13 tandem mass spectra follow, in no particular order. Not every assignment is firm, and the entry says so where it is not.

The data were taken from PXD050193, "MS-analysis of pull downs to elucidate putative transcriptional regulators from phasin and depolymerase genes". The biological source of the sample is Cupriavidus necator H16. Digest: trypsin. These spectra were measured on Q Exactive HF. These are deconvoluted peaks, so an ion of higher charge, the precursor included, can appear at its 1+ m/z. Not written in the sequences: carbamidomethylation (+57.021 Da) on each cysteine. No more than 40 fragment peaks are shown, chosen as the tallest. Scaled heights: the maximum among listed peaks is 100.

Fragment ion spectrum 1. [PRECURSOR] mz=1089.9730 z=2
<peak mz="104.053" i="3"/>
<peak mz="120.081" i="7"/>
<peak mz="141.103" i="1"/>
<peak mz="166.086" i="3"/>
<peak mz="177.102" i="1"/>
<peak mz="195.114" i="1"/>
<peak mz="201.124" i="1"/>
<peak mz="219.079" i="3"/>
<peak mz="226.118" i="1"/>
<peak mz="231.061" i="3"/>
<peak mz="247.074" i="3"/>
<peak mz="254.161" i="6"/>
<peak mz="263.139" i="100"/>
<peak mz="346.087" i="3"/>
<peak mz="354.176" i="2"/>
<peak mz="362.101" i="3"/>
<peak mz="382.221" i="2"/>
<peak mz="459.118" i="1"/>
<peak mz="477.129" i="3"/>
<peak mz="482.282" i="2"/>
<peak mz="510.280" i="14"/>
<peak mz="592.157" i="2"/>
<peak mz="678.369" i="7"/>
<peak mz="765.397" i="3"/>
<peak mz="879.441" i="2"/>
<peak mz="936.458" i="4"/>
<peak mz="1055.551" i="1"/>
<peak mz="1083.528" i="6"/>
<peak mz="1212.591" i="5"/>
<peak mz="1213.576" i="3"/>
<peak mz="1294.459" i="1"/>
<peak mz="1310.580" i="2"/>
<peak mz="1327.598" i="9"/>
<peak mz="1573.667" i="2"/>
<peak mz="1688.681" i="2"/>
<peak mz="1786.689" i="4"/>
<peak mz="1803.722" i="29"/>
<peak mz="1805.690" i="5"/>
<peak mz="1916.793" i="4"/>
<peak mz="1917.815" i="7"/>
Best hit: RPQQPASNGFEDMDDDIPF
How sure: almost certain
Other candidates: none
PTMs: none; Calculated mass: 2177.9324 Da; Bond coverage: 15 of 18; Measured neutral mass: 2177.931 Da; Order not shown by the fragments: R1-P2, P5-A6, M13-D14
Matched peaks: 104.053 (immonium M), 120.081 (immonium F), 166.086 (y1), 219.079 (int DM-CO), 226.118 (int PQ), 231.061 (int DD), 247.074 (int DM), 254.161 (b2), 263.139 (y2), 346.087 (int DDD), 354.176 (int PQQ), 362.101 (int DMD), 382.221 (b3), 477.129 (int DMDD), 482.282 (a4), 510.280 (b4), 678.369 (b6), 765.397 (b7), 879.441 (b8), 936.458 (b9), 1083.528 (b10), 1212.591 (b11), 1310.580 (b12-NH3), 1327.598 (b12), 1573.667 (b14), 1688.681 (b15), 1786.689 (b16-NH3), 1803.722 (b16), 1916.793 (b17)

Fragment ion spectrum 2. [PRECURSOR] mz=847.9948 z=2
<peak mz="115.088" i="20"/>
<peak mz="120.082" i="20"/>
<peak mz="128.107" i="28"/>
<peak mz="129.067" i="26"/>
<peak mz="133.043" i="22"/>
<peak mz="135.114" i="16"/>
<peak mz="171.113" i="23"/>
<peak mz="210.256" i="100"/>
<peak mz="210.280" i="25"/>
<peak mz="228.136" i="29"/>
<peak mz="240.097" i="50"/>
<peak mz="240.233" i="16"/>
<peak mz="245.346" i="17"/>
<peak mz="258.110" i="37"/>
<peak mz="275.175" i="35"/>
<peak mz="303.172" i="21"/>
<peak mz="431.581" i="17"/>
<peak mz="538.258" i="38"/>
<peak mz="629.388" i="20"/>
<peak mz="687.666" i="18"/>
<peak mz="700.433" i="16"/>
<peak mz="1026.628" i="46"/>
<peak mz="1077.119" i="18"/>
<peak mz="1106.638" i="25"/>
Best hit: EQLNAIGAVVAQQLLK
How sure: highly likely
Other candidates: none
PTMs: none; Calculated mass: 1693.9727 Da; Bond coverage: 4 of 15; Protein match: Conserved hypothetical transmembrane protein (H16_B2538, Q0JY54); Location: 131-146; Measured neutral mass: 1693.975 Da; Order not shown by the fragments: E1-Q2, L3-I6, G7-V10, Q12-K16
Matched peaks: 228.136 (int GAV), 240.097 (b2-H2O), 258.110 (b2), 538.258 (b5-H2O), 629.388 (y5), 700.433 (y6), 1026.628 (y10)

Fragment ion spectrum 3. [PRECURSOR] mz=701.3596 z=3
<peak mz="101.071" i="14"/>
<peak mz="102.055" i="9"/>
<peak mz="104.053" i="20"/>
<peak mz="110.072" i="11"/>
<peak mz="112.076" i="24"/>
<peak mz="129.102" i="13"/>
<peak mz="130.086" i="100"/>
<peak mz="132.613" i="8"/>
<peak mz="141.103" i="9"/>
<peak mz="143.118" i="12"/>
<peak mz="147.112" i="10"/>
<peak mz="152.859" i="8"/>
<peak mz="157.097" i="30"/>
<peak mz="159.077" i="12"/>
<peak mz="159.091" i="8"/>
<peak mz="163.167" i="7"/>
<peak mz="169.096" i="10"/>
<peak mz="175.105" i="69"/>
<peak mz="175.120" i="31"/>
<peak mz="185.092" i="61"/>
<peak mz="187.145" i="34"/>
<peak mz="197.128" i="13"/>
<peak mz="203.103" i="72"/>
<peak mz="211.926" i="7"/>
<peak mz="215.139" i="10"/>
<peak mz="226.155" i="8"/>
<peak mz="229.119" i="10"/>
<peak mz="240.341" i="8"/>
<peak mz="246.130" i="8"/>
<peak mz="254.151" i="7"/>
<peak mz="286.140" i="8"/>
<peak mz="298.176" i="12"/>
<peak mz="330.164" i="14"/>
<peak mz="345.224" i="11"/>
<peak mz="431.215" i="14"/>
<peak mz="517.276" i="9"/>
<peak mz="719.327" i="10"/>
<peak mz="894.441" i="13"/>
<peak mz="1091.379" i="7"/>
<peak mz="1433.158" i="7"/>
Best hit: TTLDMQNQLEGLRQEVAR
How sure: less likely
Other candidates: TTIDMQNQLEGLRQEVAR, less likely
These differ only by I and L, which have the same mass.
Measured neutral mass: 2101.057 Da
Matched peaks, taking the likeliest candidate: 101.071 (immonium Q), 102.055 (immonium E), 104.053 (immonium M), 175.105 (a2), 175.120 (y1), 185.092 (b2-H2O), 203.103 (b2), 298.176 (b3-H2O), 330.164 (int TLD), 345.224 (y3), 431.215 (b4)

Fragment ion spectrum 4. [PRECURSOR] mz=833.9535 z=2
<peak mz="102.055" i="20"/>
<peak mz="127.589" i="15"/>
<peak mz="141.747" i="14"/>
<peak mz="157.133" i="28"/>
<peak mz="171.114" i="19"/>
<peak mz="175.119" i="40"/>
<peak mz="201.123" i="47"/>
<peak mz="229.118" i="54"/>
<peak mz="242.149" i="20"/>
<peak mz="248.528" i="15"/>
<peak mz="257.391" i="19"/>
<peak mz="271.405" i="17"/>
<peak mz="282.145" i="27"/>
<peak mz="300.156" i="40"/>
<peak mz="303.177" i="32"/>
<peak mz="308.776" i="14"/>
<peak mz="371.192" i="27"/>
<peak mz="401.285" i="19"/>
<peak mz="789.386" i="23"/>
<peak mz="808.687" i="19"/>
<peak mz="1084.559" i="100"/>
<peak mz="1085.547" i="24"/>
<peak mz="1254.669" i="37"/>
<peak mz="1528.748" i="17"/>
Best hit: EVAIGLPEDQVDLLR
How sure: highly likely
Other candidates: none
PTMs: none; Calculated mass: 1665.8938 Da; Bond coverage: 6 of 14; Measured neutral mass: 1665.892 Da; Order not shown by the fragments: E1-V2, G5-L6, P7-D12
Matched peaks: 102.055 (a1), 171.114 (int VA), 175.119 (y1), 201.123 (a2), 229.118 (b2), 242.149 (int AIG), 282.145 (b3-H2O), 300.156 (b3), 401.285 (y3), 1084.559 (y9), 1254.669 (y11)

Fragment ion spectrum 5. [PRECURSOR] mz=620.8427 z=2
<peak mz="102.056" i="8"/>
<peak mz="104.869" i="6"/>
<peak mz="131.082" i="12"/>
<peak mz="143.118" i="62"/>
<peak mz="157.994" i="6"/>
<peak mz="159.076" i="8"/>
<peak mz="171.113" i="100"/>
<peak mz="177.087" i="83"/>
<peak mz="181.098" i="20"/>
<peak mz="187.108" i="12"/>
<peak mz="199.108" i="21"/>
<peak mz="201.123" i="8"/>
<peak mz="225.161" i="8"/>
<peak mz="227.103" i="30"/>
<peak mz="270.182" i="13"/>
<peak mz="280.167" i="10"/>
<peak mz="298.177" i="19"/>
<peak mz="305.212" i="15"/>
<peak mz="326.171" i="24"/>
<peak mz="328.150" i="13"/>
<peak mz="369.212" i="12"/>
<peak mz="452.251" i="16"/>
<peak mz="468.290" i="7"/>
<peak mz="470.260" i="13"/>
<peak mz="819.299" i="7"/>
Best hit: AVVPTVATPEVSA
How sure: highly likely
Other candidates: none
PTMs: none; Calculated mass: 1239.6711 Da; Bond coverage: 4 of 12; Protein match: Fumarate hydratase (PHG177, Q7WXF7); Location: 140-152; Measured neutral mass: 1239.671 Da; Order not shown by the fragments: A1-V2, P4-T5, V6-V11, S12-A13
Matched peaks: 102.056 (immonium E), 143.118 (a2), 159.076 (y2-H2O), 171.113 (b2), 177.087 (y2), 181.098 (int PT-H2O), 187.108 (int VS), 199.108 (int PT), 201.123 (int TV), 227.103 (int PE), 270.182 (b3), 280.167 (int VPT-H2O), 298.177 (int VPT), 326.171 (int PEV), 328.150 (int TPE), 369.212 (int PTVA), 468.290 (b5), 470.260 (int PTVAT)

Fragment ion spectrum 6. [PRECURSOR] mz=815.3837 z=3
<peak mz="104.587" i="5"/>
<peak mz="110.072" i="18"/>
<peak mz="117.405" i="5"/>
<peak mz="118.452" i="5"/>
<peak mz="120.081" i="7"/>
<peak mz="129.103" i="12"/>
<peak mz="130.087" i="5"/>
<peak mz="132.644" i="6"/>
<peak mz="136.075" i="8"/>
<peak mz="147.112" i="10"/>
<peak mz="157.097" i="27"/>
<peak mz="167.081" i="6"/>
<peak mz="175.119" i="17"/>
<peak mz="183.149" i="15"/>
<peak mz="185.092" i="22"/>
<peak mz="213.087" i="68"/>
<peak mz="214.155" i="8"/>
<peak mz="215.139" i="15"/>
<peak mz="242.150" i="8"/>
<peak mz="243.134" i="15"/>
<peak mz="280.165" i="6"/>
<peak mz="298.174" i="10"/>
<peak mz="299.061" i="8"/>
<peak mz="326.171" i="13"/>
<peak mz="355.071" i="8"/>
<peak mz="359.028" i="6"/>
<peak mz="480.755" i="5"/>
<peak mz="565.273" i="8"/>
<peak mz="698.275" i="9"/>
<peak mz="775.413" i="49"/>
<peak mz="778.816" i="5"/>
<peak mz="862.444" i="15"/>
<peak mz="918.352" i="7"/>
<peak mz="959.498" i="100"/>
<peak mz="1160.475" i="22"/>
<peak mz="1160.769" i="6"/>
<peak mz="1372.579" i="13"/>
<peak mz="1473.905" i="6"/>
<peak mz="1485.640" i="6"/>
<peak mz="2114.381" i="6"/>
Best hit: IEGYHTDQTDPDLPSPLFNER
How sure: highly likely
Other candidates: none
PTMs: none; Calculated mass: 2443.1292 Da; Bond coverage: 8 of 20; Protein match: Fructose-1,6-bisphosphatase class 1 2 (fbp2, P19911); Location: 337-357; Measured neutral mass: 2443.129 Da; Order not shown by the fragments: I1-E2, G3-D10, P11-D12, P16-L17, F18-E20
Matched peaks: 110.072 (immonium H), 120.081 (immonium F), 136.075 (immonium Y), 157.097 (int PS-CO), 167.081 (int PS-H2O), 175.119 (y1), 185.092 (int PS), 213.087 (int DP), 215.139 (a2), 243.134 (b2), 280.165 (int LPS-H2O), 298.174 (int LPS), 326.171 (int PDL), 565.273 (y4), 775.413 (y6), 862.444 (y7), 959.498 (y8), 1160.475 (b10), 1372.579 (b12), 1485.640 (b13)

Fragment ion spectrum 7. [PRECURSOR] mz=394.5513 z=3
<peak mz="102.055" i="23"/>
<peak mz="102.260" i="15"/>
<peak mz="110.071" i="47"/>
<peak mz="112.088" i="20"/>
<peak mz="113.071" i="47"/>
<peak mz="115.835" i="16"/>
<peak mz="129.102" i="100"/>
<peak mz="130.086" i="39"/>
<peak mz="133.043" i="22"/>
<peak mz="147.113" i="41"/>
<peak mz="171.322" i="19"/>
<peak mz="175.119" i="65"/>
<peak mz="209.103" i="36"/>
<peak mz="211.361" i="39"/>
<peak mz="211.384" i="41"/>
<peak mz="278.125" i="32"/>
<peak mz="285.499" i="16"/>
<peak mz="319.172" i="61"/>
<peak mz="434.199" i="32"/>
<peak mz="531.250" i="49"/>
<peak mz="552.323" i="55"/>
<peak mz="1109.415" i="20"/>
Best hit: RPLANVPDGSR
How sure: almost certain
Other candidates: none
PTMs: none; Calculated mass: 1180.6313 Da; Bond coverage: 5 of 10; Protein match: serine-type D-Ala-D-Ala carboxypeptidase (dac, Q0KEW8); Location: 251-261; Measured neutral mass: 1180.632 Da; Order not shown by the fragments: R1-N5, G9-S10
Matched peaks: 112.088 (immonium R-NH3), 175.119 (y1), 319.172 (y3), 434.199 (y4), 531.250 (y5), 552.323 (b5)

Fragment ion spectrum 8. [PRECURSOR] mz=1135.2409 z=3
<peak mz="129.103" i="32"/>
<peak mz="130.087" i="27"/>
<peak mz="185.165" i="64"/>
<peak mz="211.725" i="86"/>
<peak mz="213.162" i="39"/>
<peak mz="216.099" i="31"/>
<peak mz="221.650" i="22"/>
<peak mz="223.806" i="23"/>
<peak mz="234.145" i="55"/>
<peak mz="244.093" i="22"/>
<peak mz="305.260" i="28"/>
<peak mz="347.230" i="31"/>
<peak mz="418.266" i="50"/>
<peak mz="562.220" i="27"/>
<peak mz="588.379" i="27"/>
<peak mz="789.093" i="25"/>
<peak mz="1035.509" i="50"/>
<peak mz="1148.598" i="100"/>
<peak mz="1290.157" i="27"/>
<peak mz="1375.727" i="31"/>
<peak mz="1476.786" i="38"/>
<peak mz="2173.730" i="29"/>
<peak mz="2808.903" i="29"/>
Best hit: IVGGDGVCTDKVAELAGDAVTNIICSEAGLALSK
How sure: highly likely
Other candidates: none
PTMs: only the fixed ones; Calculated mass: 3402.7011 Da; Bond coverage: 9 of 33; Protein match: ABC-type transporter, periplasmic component: HAAT family (livK2, Q0K7B6); Location: 272-305; Measured neutral mass: 3402.701 Da; Order not shown by the fragments: I1-V2, G3-V20, N22-I23, C25-A28, G29-L30, S33-K34
Matched peaks: 129.103 (y1-H2O), 130.087 (y1-NH3), 185.165 (a2), 213.162 (b2), 216.099 (int TN), 234.145 (y2), 244.093 (int AGD), 347.230 (y3), 418.266 (y4), 588.379 (y6), 1035.509 (y10), 1148.598 (y11), 1375.727 (y13), 1476.786 (y14)

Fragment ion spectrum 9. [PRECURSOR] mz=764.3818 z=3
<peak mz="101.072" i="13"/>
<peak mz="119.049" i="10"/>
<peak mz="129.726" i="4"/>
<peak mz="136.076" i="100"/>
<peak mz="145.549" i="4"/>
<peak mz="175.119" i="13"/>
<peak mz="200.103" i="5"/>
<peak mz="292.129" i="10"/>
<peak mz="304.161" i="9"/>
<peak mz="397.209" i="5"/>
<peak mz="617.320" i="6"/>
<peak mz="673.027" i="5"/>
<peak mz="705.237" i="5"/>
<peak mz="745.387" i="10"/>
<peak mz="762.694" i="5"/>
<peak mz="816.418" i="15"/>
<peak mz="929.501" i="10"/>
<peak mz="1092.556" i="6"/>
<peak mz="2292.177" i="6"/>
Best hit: QPTANPDIAYQYLAQIAEER
How sure: highly likely
Other candidates: none
PTMs: none; Calculated mass: 2290.1230 Da; Bond coverage: 7 of 19; Protein match: O-linked N-acetylglucosamine transferase OGT (H16_A0376, Q0KEP5); Location: 381-400; Measured neutral mass: 2290.124 Da; Order not shown by the fragments: Q1-Q11, I16-E18
Matched peaks: 101.072 (a1), 136.076 (immonium Y), 175.119 (y1), 200.103 (int AQ), 292.129 (int YQ), 304.161 (y2), 397.209 (int PDIA), 617.320 (y5), 745.387 (y6), 816.418 (y7), 929.501 (y8), 1092.556 (y9)

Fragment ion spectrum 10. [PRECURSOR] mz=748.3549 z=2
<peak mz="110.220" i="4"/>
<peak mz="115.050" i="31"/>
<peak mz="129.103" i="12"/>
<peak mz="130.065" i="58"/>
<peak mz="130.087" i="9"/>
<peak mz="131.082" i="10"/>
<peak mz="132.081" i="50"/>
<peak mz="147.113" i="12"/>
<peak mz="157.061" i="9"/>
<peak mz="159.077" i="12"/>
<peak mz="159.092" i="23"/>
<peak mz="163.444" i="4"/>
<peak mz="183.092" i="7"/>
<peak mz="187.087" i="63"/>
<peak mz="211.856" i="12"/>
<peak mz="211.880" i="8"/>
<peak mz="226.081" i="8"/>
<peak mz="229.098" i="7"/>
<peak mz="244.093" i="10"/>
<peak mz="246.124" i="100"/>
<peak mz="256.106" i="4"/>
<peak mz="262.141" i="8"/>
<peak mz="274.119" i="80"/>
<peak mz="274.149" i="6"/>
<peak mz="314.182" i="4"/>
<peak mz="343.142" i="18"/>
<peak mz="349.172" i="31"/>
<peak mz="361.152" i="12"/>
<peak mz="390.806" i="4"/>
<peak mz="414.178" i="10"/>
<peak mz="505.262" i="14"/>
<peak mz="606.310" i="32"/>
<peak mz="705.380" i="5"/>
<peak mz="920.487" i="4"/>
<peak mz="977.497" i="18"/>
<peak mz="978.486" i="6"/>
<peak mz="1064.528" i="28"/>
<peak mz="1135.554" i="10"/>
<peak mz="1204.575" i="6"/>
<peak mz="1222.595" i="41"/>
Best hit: SWSASGTNVTGVSDK
How sure: almost certain
Other candidates: none
PTMs: none; Calculated mass: 1494.6951 Da; Bond coverage: 10 of 14; Protein match: ABC transporter substrate-binding protein (H16_A1399, Q0KBT6); Location: 131-145; Measured neutral mass: 1494.695 Da; Order not shown by the fragments: S1-W2, G6-N8, G11-V12
Matched peaks: 129.103 (y1-H2O), 130.087 (y1-NH3), 131.082 (int SA-CO), 147.113 (y1), 159.077 (int SA), 159.092 (immonium W), 246.124 (a2), 256.106 (b2-H2O), 262.141 (y2), 274.119 (b2), 343.142 (b3-H2O), 349.172 (y3), 361.152 (b3), 414.178 (b4-H2O), 505.262 (y5), 606.310 (y6), 705.380 (y7), 977.497 (y10), 1064.528 (y11), 1135.554 (y12), 1204.575 (y13-H2O), 1222.595 (y13)

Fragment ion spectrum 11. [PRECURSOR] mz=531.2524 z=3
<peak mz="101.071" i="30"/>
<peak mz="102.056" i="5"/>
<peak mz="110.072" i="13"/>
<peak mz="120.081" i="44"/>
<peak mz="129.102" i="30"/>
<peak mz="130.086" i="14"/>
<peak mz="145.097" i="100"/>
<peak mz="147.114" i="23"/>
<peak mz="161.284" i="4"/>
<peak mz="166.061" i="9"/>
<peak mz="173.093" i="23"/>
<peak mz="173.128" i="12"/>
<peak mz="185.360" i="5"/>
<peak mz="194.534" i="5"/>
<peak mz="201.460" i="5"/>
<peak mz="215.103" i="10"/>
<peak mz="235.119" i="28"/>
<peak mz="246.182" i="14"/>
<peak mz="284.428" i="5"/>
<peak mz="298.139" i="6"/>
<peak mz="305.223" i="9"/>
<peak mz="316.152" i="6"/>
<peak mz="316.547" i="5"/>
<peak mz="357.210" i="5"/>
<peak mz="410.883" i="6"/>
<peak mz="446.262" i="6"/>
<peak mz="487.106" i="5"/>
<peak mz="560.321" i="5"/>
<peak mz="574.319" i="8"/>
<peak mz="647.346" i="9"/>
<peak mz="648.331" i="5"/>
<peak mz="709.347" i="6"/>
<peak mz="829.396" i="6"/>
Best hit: TAPHETM[+15.9949]SFQAEVK
How sure: highly likely
Other candidates: none
PTMs: oxidation on M7; Calculated mass: 1590.7348 Da; Bond coverage: 5 of 13; Protein match: Chaperone protein HtpG (htpG, Q0K8D7); Location: 2-15; Measured neutral mass: 1590.735 Da; Order not shown by the fragments: T1-A2, P3-F9, A11-E12
Matched peaks: 101.071 (immonium Q), 102.056 (immonium E), 110.072 (immonium H), 120.081 (immonium F), 129.102 (y1-H2O), 130.086 (y1-NH3), 145.097 (a2), 147.114 (y1), 173.093 (b2), 235.119 (int PH), 246.182 (y2), 357.210 (y3-H2O), 446.262 (y4), 574.319 (y5)

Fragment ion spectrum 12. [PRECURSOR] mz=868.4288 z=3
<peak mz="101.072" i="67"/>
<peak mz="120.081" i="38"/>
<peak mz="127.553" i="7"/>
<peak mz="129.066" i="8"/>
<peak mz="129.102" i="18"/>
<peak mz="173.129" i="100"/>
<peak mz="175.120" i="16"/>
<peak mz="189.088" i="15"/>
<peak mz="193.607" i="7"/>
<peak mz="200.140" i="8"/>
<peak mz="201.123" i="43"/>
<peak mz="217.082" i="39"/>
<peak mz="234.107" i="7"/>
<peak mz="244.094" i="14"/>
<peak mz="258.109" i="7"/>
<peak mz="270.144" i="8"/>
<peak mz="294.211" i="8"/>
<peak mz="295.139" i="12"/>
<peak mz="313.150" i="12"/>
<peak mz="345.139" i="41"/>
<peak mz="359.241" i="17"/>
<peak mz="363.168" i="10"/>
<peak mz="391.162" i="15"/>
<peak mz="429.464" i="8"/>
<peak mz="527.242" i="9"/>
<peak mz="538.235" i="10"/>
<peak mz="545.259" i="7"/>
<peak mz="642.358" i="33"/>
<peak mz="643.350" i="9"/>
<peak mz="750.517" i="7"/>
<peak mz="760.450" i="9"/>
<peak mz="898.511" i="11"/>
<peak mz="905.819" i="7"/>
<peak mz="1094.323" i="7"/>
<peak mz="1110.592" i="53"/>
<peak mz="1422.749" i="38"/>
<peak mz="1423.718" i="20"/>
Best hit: TVSEQVGADFFPSQPDQKPADIAR
How sure: highly likely
Other candidates: none
PTMs: none; Calculated mass: 2602.2663 Da; Bond coverage: 8 of 23; Protein match: Signal recognition particle protein (ffh, Q0K6Q5); Location: 158-181; Measured neutral mass: 2602.265 Da; Order not shown by the fragments: T1-V2, S3-Q5, V6-F11, P12-Q14, P15-D16, Q17-K18, P19-D21, I22-A23
Matched peaks: 101.072 (immonium Q), 120.081 (immonium F), 129.066 (int GA), 173.129 (a2), 175.120 (y1), 189.088 (int SE-CO), 201.123 (b2), 217.082 (int SE), 244.094 (int DQ), 258.109 (int EQ), 270.144 (b3-H2O), 295.139 (int PSQ-H2O), 313.150 (int PSQ), 345.139 (int SEQ), 359.241 (y3), 391.162 (int GADF), 527.242 (b5-H2O), 545.259 (b5), 642.358 (y6), 898.511 (y8), 1110.592 (y10), 1422.749 (y13)

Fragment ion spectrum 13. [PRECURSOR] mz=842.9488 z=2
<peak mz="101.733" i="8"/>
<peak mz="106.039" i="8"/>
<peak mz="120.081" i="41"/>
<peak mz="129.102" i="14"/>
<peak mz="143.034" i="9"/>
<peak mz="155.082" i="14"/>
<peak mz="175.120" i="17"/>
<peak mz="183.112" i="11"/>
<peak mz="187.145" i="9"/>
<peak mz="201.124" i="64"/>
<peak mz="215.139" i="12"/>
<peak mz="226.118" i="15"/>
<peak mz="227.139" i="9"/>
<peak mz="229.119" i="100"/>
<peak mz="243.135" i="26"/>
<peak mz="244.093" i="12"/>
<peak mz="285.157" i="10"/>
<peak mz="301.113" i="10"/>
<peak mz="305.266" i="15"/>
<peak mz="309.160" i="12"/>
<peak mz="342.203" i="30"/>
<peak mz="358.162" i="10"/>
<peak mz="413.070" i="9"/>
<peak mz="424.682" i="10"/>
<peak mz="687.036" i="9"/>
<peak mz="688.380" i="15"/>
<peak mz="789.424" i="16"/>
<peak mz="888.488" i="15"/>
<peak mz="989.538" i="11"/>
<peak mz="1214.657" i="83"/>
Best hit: DLLEPGATVTPFATPR
How sure: almost certain
Other candidates: none
PTMs: none; Calculated mass: 1683.8832 Da; Bond coverage: 8 of 15; Protein match: Glycine--tRNA ligase beta subunit (glyS, Q0KEA0); Location: 42-57; Measured neutral mass: 1683.883 Da; Order not shown by the fragments: D1-L2, P5-A7, P11-P15
Matched peaks: 120.081 (immonium F), 155.082 (int PG), 175.120 (y1), 201.124 (a2), 215.139 (int LE-CO), 226.118 (int PGA), 229.119 (b2), 243.135 (int LE), 342.203 (b3), 688.380 (y6), 789.424 (y7), 888.488 (y8), 989.538 (y9), 1214.657 (y12)